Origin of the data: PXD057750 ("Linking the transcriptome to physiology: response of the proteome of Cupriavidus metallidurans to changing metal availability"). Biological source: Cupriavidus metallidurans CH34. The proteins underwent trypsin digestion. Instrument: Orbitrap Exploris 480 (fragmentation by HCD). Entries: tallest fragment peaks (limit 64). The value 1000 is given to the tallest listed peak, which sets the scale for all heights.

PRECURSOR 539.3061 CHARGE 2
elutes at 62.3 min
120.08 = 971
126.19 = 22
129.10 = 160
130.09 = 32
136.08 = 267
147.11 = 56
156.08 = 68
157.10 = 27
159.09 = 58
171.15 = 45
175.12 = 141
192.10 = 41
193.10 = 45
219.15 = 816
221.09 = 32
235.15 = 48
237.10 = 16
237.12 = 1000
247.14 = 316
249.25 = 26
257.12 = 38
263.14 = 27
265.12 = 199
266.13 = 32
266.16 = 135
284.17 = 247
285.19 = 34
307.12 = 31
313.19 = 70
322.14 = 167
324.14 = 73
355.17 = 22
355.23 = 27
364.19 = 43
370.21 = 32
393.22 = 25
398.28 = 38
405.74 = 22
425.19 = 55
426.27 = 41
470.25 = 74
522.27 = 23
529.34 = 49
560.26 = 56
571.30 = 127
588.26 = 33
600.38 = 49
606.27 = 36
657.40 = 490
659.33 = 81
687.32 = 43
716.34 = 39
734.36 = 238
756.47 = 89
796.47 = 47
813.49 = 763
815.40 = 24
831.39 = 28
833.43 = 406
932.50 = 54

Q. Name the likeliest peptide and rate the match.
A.
* TYGVGAQILR, probability 0.99

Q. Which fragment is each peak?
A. 136.08 -> Imm-Y, 175.12 -> y1+, 237.12 -> a2+, 257.12 -> int(GAQ), 265.12 -> b2+, 313.19 -> int(AQI), 322.14 -> b3+, 355.23 -> int(QIL), 370.21 -> int(GAQI), 426.27 -> int(AQIL), 529.34 -> y4+, 600.38 -> y5+, 657.40 -> y6+, 756.47 -> y7+, 796.47 -> y8-NH3+, 813.49 -> y8+